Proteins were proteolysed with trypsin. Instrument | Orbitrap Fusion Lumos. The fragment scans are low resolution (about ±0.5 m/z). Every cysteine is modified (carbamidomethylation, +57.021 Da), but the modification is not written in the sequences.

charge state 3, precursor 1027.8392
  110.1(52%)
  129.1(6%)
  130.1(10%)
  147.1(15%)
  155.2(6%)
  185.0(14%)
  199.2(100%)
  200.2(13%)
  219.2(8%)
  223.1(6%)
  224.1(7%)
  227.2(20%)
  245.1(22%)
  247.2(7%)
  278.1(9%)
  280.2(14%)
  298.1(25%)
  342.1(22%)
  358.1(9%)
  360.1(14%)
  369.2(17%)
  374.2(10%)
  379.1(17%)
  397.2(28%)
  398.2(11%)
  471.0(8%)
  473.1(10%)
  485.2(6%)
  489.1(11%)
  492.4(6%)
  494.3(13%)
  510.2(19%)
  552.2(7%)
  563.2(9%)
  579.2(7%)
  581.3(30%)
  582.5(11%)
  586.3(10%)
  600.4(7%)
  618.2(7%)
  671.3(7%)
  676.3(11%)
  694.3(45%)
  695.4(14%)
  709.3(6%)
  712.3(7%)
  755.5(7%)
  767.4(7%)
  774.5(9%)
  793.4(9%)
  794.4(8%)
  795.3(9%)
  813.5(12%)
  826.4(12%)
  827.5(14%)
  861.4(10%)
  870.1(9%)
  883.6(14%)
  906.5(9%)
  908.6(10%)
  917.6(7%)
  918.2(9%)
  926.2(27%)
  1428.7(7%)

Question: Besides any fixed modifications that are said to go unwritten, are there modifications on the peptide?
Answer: No reportable modification.

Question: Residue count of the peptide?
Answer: 27 residues in total.

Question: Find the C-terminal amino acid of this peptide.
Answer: Lysine, written K.

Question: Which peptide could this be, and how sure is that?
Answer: IIDEDEEVEADRNVNHLPSLVLSDTMK
Match probability: 0.99

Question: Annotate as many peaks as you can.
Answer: H immonium (110.1) | y1-18 (129.1) | y1-17 (130.1) | y1 (147.1) | a2 (199.2) | b2 (227.2) | y2 (278.1) | b3 (342.1) | y3 (379.1) | y7^2+ (397.2) | y4 (494.3) | y5-18 (563.2) | y5 (581.3) | y5 isotope (582.5) | b5 (586.3) | y6-18 (676.3) | y6 (694.3) | y6 isotope (695.4) | y7 (793.4) | y8 (906.5)